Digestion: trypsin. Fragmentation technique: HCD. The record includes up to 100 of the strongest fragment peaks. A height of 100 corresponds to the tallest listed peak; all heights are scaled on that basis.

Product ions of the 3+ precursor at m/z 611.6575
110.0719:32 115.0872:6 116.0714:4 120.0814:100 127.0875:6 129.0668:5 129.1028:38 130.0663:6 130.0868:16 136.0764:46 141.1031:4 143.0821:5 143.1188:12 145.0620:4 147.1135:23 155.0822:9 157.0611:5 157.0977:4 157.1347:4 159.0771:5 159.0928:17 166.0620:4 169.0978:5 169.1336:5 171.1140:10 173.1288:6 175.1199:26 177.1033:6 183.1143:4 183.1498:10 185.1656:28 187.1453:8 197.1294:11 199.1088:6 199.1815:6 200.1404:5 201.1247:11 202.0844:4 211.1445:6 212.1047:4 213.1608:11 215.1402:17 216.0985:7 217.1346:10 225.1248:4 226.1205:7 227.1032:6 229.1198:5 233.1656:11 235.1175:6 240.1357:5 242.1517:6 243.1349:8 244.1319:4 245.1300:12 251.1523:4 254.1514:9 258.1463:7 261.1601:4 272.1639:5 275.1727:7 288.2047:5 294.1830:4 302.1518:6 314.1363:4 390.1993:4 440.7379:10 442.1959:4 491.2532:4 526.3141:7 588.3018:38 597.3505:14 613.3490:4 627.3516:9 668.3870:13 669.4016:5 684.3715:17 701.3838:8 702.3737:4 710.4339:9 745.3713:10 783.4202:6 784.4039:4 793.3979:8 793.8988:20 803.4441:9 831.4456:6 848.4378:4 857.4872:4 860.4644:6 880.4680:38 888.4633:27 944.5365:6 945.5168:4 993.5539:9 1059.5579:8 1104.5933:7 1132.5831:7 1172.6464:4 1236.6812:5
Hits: {"RLEIDGFGPFIPTDQK": 0.99}
PTMs: none
Molecular formula: C84H129N21O25
Monoisotopic mass: 1831.9468 Da
Precursor error: +2.1 ppm
Intensity explained: 35%
Precursor neutral mass: 1831.951 Da
Peak labels: y1 (147.1135); y2 (275.1727); y3 (390.1993); y4 (491.2532); y5 (588.3018); y6 (701.3838); y8 (945.5168); b5 (627.3516); b6 (684.3715); b7 (831.4456); b8 (888.4633); b10 (1132.5831); y1-18 (129.1028); y1-17 (130.0868); y2-17 (258.1463); b2-17^2 (127.0875); a7 (803.4441); a8 (860.4644); a10 (1104.5933); int(FGP) (302.1518); int(PTD) (314.1363); int(PTDQ) (442.1959); immonium F (120.0814)